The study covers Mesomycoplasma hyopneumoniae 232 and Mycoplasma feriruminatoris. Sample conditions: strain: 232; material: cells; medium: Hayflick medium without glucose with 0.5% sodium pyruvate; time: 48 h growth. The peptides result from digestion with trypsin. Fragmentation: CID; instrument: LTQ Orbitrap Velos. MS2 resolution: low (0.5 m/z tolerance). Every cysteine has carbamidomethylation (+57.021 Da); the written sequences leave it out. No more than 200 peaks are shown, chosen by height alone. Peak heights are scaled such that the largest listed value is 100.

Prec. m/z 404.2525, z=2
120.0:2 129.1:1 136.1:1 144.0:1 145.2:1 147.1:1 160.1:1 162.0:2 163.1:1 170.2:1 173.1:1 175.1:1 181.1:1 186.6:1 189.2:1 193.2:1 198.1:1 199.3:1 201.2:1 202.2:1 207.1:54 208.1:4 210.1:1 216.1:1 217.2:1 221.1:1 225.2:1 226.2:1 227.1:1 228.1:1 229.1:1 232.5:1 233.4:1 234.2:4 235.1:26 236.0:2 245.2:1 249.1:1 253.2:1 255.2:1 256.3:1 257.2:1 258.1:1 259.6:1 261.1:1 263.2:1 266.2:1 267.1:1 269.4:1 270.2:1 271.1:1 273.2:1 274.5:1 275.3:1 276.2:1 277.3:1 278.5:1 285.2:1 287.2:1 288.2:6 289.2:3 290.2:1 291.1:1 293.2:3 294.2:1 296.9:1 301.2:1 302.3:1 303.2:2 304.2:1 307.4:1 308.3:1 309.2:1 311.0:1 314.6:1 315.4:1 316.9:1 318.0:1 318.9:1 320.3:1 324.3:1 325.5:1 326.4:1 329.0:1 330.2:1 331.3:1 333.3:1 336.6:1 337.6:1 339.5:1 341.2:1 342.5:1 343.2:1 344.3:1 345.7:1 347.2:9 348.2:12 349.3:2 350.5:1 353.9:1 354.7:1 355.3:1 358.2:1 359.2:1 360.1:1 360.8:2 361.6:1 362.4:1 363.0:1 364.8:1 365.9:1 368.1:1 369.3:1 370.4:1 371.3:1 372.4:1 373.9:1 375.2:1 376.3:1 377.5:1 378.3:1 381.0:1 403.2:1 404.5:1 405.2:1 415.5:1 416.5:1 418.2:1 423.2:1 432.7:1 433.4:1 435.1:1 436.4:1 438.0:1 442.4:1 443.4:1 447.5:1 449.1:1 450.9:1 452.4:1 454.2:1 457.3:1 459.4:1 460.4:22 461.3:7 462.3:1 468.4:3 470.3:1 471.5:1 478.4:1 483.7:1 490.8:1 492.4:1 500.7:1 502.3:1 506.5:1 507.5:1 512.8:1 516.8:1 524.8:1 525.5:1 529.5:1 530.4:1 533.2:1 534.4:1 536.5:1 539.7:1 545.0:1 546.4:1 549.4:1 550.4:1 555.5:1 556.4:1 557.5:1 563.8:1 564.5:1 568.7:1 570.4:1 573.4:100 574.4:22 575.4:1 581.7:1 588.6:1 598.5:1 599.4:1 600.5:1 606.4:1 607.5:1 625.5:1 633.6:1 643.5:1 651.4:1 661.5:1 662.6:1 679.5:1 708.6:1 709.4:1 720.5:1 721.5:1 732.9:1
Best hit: SFLLISK
Estimated confidence: 0.75
Lower-ranked matches: SFILLSK - 0.20
I/L variants: identical fragment masses.
Neutral mass: 806.490 Da
Assignments, assuming the first: 573.4 -> y5 | 207.1 -> a2 | 235.1 -> b2 | 574.4 -> b5 | 460.4 -> y4 | 348.2 -> b3 | 347.2 -> y3 | 461.3 -> b4 | 234.2 -> y2 | 575.4 -> b5 13C | 462.3 -> b4 13C